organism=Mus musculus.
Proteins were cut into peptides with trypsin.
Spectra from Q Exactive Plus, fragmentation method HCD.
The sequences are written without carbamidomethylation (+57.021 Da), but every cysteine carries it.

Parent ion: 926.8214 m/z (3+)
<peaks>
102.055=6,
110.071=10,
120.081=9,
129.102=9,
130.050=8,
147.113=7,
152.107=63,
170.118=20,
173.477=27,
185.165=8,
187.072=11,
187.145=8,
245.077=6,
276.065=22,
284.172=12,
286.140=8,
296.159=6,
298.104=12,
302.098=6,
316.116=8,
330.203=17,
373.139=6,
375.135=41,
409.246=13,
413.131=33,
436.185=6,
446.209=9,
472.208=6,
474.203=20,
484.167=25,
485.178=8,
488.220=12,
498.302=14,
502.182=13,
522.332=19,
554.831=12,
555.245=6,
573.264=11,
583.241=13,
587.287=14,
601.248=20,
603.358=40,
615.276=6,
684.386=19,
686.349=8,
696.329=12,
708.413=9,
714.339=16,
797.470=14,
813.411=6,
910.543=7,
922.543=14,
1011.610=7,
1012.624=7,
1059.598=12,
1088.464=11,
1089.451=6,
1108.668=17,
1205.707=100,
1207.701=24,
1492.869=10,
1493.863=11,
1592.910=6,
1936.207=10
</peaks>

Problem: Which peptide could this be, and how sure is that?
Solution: EGEDAVIVCDVVSSLPPTIIWK(+86.04)HK
Confidence in the match: 90%

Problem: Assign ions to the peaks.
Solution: 102.055 a1 | 110.071 immonium H | 129.102 y1-H2O | 147.113 y1 | 187.072 b2 | 245.077 internal-ED | 276.065 internal-CD | 284.172 y2 | 286.140 internal-DAV | 298.104 b3-H2O | 302.098 internal-GED | 316.116 b3 | 373.139 internal-GEDA | 375.135 internal-VCD | 409.246 internal-LPPT | 413.131 b4-H2O | 474.203 internal-VCDV | 484.167 b5-H2O | 488.220 internal-IVCD | 498.302 y3 | 502.182 b5 | 522.332 internal-PPTII | 554.831 y8 2+ | 583.241 b6-H2O | 601.248 b6 | 603.358 y9 2+ | 684.386 y4 | 696.329 b7-H2O | 708.413 internal-PPTIIW | 714.339 b7 | 797.470 y5 | 813.411 b8 | 910.543 y6 | 1011.610 y7 | 1088.464 b10 | 1108.668 y8 | 1205.707 y9 | 1492.869 y12 | 1493.863 y12 iso1

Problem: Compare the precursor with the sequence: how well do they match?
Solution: We calculate m/z 926.8176, so the error is +4.1 ppm.

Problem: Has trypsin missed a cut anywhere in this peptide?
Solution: No site was missed.

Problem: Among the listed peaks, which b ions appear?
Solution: b2, b3, b5, b6, b7, b8 and b10.

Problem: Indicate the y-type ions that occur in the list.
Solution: y1, y2, y3, y4, y5, y6, y7, y8, y9 and y12.